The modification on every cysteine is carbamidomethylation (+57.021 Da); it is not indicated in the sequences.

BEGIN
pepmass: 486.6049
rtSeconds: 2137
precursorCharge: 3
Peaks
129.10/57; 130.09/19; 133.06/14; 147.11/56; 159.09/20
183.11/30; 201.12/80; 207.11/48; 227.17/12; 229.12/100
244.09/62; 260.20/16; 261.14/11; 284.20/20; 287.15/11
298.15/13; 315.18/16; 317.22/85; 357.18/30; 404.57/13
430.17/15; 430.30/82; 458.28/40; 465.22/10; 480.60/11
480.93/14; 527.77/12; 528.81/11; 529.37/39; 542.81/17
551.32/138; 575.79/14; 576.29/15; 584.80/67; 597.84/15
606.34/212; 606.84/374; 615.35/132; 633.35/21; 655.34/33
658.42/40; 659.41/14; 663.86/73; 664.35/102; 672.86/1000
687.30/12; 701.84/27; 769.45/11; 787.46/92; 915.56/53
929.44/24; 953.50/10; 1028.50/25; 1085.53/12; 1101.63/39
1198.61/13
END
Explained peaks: y1 +K = 147.11; y2 +L = 260.20; y3 +G = 317.22; y4 +I = 430.30; y5 +V = 529.37; y7 +EE = 787.46; y8++ +K = 458.28; y9 +W = 1101.63; y9++ = 551.32; y10++ +Q = 615.35; y11++ +D = 672.86; b2 +ID = 229.12; b3 +Q = 357.18; b7 = 929.44; b7++ = 465.22; b8 +V = 1028.50; b10 +IG = 1198.61; y1-H2O = 129.10; y1-NH3 = 130.09; y7-H2O = 769.45; y9-NH3++ = 542.81; y10-H2O++ = 606.34; y10-NH3++ = 606.84; y11-H2O++ = 663.86; y11-NH3++ = 664.35; a2 = 201.12; p-H2O+++ = 480.60; internal DQ = 244.09; internal IGL = 284.20; internal WK = 315.18; internal DQW = 430.17; immonium W = 159.09; p-H2O+++ isotope = 480.93
Best candidate: IDQWKEEVIGLK 99%
Molecular formula: C67H108N16O20
Precursor error: +0.2 ppm
Bond coverage: 10 of 11
Observed mass: 1456.793 Da

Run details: Experimental condition: run type: standard. Fragmentation used: HCD. The sample consists of synthetic peptides.